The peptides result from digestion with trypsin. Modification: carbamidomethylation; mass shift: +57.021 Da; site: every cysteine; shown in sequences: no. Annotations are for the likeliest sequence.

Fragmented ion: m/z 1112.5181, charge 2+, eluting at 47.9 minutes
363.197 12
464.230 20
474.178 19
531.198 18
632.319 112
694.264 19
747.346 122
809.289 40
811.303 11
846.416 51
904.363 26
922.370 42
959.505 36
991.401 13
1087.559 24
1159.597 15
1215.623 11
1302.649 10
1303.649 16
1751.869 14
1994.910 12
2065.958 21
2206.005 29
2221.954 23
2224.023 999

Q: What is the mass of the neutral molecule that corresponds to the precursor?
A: 2223.022 Da [(m/z − 1.00728) × 2].

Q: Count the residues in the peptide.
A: Length: 22 residues.

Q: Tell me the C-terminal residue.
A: Lysine [K].

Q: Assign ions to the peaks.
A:
464.230 y4+
474.178 b5+
531.198 b6+
632.319 y6+
694.264 b7+
747.346 y7+
809.289 b8+
846.416 y8+
904.363 b9-H2O+
922.370 b9+
959.505 y9+
991.401 b10-H2O+
1087.559 y10+
1215.623 y12+
1302.649 y13+
1303.649 y13+ isotope
1994.910 y19+
2065.958 y20+
2224.023 prec+

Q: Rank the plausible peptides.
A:
- SAAEDGYDISGAQIVDPATSEK: near certain

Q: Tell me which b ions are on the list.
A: b5, b6, b7, b8 and b9.

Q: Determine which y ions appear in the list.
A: y4, y6, y7, y8, y9, y10, y12, y13, y19 and y20.

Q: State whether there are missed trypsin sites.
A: No.

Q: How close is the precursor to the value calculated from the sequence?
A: Theoretical m/z 1112.5162; mass error +1.7 ppm.